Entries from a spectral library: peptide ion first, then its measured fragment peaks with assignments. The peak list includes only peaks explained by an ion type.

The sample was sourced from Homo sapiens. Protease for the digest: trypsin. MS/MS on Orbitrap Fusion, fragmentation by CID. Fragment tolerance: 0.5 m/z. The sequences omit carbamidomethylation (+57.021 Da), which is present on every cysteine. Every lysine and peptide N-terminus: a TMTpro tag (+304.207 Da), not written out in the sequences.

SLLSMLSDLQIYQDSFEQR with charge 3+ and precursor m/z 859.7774
> '303.11': 9 [y2]
> '432.24': 29 [y3]
> '475.38': 39 [b6++]
> '519.01': 8 [b7++]
> '576.38': 15 [b8++]
> '579.27': 23 [y4]
> '580.35': 6 [y4 13C]
> '618.45': 16 [b3]
> '633.04': 63 [b9++]
> '666.32': 20 [y5]
> '667.27': 6 [y5 13C]
> '687.87': 10 [b10-H2O++]
> '697.09': 14 [b10++]
> '705.48': 9 [b4]
> '744.49': 7 [b11-H2O++]
> '753.34': 100 [b11++]
> '763.30': 5 [y6-H2O]
> '781.31': 45 [y6]
> '782.34': 13 [y6 13C]
> '835.16': 39 [b12++]
> '836.44': 17 [b5]
> '892.39': 5 [y7-NH3]
> '909.37': 28 [y7]
> '910.37': 10 [y7 13C]
> '949.56': 24 [b6]
> '950.53': 7 [b6 13C]
> '956.73': 13 [b14++]
> '991.15': 10 [b15-H2O++]
> '1000.14': 45 [b15++]
> '1036.56': 8 [b7]
> '1037.45': 5 [b7 13C]
> '1054.46': 10 [y8-H2O]
> '1072.45': 62 [y8]
> '1138.32': 11 [b17++]
> '1151.63': 18 [b8]
> '1152.62': 7 [b8 13C]
> '1185.56': 21 [y9]
> '1186.47': 10 [y9 13C]
> '1264.73': 20 [b9]
> '1265.79': 8 [b9 13C]
> '1313.58': 9 [y10]
> '1392.71': 14 [b10]
> '1393.77': 5 [b10 13C]
> '1505.78': 21 [b11]
> '1506.83': 11 [b11 13C]
How sure: 0.99

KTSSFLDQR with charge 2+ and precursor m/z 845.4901
> '285.13': 2 [y2-H2O]
> '286.13': 4 [y2-NH3]
> '303.18': 37 [y2]
> '737.54': 7 [b1]
> '765.46': 2 [y6]
> '836.72': 20 [p-H2O++]
> '852.58': 3 [y7]
> '953.51': 7 [y8]
> '954.59': 3 [y8 13C]
> '1012.70': 2 [b4]
> '1159.73': 2 [b5]
> '1272.80': 3 [b6]
> '1369.79': 2 [b7-H2O]
> '1387.84': 100 [b7]
> '1388.81': 35 [b7 13C]
> '1515.89': 4 [b8]
> '1516.85': 2 [b8 13C]
How sure: 0.99

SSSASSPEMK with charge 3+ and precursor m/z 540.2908
> '397.25': 15 [b6-H2O++]
> '404.87': 100 [y4++]
> '406.15': 4 [b6++]
> '445.76': 2 [b7-H2O++]
> '448.43': 8 [y5++]
> '451.33': 22 [y1]
> '452.27': 4 [y1 13C]
> '519.33': 17 [b8++]
> '582.38': 7 [y2]
> '583.46': 1 [y2 13C]
> '584.97': 28 [b9++]
> '637.36': 3 [b4]
> '638.25': 1 [b4 13C]
> '711.46': 2 [y3]
> '724.39': 4 [b5]
> '793.39': 2 [b6-H2O]
> '808.53': 7 [y4]
> '809.40': 3 [y4 13C]
> '811.44': 37 [b6]
> '812.44': 11 [b6 13C]
> '1037.59': 2 [b8]
How sure: 0.99